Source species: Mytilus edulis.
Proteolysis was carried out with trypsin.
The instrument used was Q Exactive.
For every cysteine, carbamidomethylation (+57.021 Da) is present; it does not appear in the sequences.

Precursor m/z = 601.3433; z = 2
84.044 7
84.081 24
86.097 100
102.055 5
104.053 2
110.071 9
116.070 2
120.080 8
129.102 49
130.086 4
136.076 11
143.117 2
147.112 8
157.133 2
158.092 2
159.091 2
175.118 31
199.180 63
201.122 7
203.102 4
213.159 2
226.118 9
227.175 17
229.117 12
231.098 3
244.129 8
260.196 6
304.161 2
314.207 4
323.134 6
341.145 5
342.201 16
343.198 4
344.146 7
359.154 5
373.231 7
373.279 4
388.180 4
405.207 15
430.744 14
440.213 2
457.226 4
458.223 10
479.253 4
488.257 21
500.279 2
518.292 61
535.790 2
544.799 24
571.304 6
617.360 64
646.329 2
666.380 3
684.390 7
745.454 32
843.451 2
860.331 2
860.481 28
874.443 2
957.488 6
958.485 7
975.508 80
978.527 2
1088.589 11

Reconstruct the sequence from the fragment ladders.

The precursor sits at m/z 601.3433 with charge 2+, so the neutral mass is 1200.672 Da.

y-ion series, C-terminus onward, starting at 19.018 (water plus a proton):
y1 175.118: +156.100 = R
y2 304.161: +129.043 = E
y3 405.207: +101.046 = T
y4 518.292: +113.085 = L/I
y5 617.360: +99.068 = V
y6 745.454: +128.094 = K
y7 860.481: +115.027 = D
y8 975.508: +115.027 = D
y9 1088.589: +113.081 = L/I
Last y ion to whole peptide (MH+): 113.09 = L/I

b series | from N-terminus | start H+ (1.007):
b2 227.175: +226.168 = possibly L/I + L/I
b3 342.201: +115.026 = D
b4 457.226: +115.025 = D
b6 684.390: +227.164 = maybe K + V; order not shown

The matched sequence, LLDDKVLTER, has a theoretical mass of 1200.671 Da. Note that the steps do not separate L from I.

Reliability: 0.99
Ions assigned:
m/z 86.097: immonium L/I
m/z 975.508: y8
m/z 617.360: y5
m/z 199.180: a2
m/z 518.292: y4
m/z 745.454: y6
m/z 175.118: y1
m/z 860.481: y7
m/z 544.799: y9 2+
m/z 84.081: immonium K-NH3
m/z 488.257: y8 2+
m/z 227.175: b2
m/z 342.201: b3
m/z 405.207: y3
m/z 430.744: y7 2+
m/z 229.117: internal-LD
m/z 1088.589: y9
m/z 458.223: internal-DDKV
m/z 244.129: internal-DK
m/z 201.122: internal-LD-CO
m/z 373.231: y6 2+
m/z 684.390: b6
m/z 958.485: y8-NH3
m/z 344.146: internal-LDD
m/z 84.044: immonium E-H2O
m/z 957.488: y8-H2O
m/z 102.055: immonium E
m/z 359.154: internal-DDK
m/z 457.226: b4
m/z 203.102: internal-TE-CO
m/z 343.198: internal-DKV
m/z 314.207: a3
m/z 388.180: y3-NH3
m/z 479.253: y8-H2O 2+
m/z 666.380: b6-H2O
m/z 231.098: internal-TE
m/z 304.161: y2
m/z 843.451: y7-NH3
m/z 158.092: y1-NH3
m/z 535.790: y9-H2O 2+
m/z 213.159: internal-VL
m/z 500.279: y4-H2O